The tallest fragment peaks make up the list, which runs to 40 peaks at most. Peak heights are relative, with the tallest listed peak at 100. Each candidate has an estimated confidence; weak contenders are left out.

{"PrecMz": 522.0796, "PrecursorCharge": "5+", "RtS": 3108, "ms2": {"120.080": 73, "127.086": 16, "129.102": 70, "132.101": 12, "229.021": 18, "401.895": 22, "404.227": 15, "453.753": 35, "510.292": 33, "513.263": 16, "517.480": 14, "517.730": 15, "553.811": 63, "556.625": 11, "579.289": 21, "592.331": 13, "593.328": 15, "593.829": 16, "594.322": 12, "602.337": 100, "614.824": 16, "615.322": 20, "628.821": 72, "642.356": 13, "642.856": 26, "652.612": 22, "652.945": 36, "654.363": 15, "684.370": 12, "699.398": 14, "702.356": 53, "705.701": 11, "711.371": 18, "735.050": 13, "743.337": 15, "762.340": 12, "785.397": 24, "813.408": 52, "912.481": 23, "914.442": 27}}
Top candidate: KAGFAGDDAPRAVFPSIVGRPRHQG (probable)
Chemical formula: C115H180N38O32 | Precursor mass error: -0.4 ppm | Cleavages seen: 9 of 24 | Residues the ladder does not order: K1-F4, G6-D8, A9-A12, V18-G25
Explained peaks: 602.337 = y_11^2+, 120.080 = b_3-H2O^2+, 628.821 = b_13^2+, 553.811 = y_10^2+, 702.356 = b_14^2+, 453.753 = y_8^2+, 510.292 = y_9^2+, 785.397 = b_16-H2O^2+, 401.895 = y_11^3+, 579.289 = b_12^2+, 711.371 = y_20^3+, 593.829 = y_11-NH3^2+, 404.227 = b_4, 593.328 = y_11-H2O^2+, 735.050 = y_21^3+, 762.340 = b_8

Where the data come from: organism=Homo sapiens. Sample details: material: frontal cortex; clinical group: Alzheimer's disease. Digestion of the proteins employed Lys-N. Instrument = Orbitrap Eclipse; fragmentation = HCD.